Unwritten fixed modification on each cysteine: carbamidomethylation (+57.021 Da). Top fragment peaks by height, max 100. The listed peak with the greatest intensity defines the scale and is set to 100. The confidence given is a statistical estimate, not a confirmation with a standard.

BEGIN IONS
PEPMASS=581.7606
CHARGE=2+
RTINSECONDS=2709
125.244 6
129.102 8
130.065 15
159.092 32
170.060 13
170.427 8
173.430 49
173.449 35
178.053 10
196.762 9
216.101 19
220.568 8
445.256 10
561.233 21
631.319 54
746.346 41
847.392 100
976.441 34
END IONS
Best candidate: WETDGEQAAR
Assignment confidence: 99%
Mods: none
Formula: C48H71N15O19
Monoisotopic mass: 1161.5051 Da
Cleavages seen: 5 of 9
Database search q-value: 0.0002
Source protein: RIMS-binding protein 3 (Rimbp3, Q3V0F0)
Residues: 178-187
Observed mass: 1161.507 Da
Residues whose order the peaks leave open: G5-E6, Q7-R10
Fragment assignments: imm. W (159.092) | y4+ (445.256) | y6+ (631.319) | y7+ (746.346) | y8+ (847.392) | y9+ (976.441)

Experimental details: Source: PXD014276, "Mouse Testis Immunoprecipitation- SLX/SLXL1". The sample is from Mus musculus. The sample: material: testis lysate; treatment: SLX/SLXL1 antibody immunoprecipitation. Proteolysis was carried out with trypsin. Peptides were fragmented with HCD.